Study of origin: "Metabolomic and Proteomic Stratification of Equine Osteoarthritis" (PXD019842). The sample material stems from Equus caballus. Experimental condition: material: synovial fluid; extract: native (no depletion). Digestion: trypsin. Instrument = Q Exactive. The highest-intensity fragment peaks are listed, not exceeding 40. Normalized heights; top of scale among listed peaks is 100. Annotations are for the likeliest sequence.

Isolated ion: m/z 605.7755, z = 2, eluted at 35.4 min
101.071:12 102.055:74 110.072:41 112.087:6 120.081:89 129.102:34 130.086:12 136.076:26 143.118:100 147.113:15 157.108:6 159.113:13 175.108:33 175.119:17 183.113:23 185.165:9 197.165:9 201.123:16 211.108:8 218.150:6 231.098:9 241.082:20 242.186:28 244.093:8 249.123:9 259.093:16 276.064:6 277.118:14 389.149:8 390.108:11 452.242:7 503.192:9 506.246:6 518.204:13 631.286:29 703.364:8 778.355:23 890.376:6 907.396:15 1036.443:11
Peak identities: 102.055: Imm-E, 120.081: Imm-F, 175.108: y2, 389.149: C[Carbamidomethyl]DL internal, 390.108: NC[Carbamidomethyl]D internal, 503.192: NC[Carbamidomethyl]DL internal, 518.204: b4, 631.286: b5, 778.355: b6, 890.376: b7-NH3, 907.396: b7, 1036.443: b8
Best match: KNC[Carbamidomethyl]DLFEEVG (0.99)
Calculated monoisotopic mass: 1209.5336 Da; Share of listed intensity explained: 40%; Bond coverage: 5 of 9; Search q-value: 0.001; From protein: Albumin (ALB, P35747); Specificity: one end was not made by the enzyme